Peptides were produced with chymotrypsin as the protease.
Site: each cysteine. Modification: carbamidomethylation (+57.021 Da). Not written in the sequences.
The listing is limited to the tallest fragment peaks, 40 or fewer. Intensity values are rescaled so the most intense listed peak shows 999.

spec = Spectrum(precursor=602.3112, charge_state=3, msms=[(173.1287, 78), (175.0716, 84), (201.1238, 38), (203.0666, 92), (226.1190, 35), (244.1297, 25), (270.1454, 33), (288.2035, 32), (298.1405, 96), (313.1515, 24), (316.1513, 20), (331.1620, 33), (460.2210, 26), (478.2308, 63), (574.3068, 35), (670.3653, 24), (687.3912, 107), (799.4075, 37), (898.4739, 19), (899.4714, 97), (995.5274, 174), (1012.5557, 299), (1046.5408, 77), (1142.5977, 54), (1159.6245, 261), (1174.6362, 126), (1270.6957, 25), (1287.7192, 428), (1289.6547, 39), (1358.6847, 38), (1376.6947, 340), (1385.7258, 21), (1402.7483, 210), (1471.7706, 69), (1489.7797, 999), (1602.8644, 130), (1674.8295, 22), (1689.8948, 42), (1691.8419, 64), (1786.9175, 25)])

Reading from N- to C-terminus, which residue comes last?
That is leucine or isoleucine (L/I).

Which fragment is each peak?
- y2 +RL, 288.2035
- y5 +NRE, 687.3912
- y8 +PVE, 1012.5557
- y9 +F, 1159.6245
- y10 +K, 1287.7192
- y11 +D, 1402.7483
- y12 +S, 1489.7797
- y13 +I, 1602.8644
- y14 +S, 1689.8948
- b2 +DS, 203.0666
- b3 +I, 316.1513
- y5-NH3, 670.3653
- y6-NH3, 799.4075
- y7-NH3, 898.4739
- y8-NH3, 995.5274
- y9-NH3, 1142.5977
- y10-NH3, 1270.6957
- y11-NH3, 1385.7258
- y12-H2O, 1471.7706
- b3-H2O, 298.1405
- a2, 175.0716
- internal-SI-CO, 173.1287
- internal-SI, 201.1238
- internal-DK, 244.1297
- internal-SDK-H2O, 313.1515
- internal-SDK, 331.1620
- internal-SDKF, 478.2308

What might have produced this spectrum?
DSISDKFPVENRERL, 0.99

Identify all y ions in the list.
y2, y5, y8, y9, y10, y11, y12, y13 and y14.

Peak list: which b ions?
b2 and b3.

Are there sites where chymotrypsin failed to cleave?
There are none.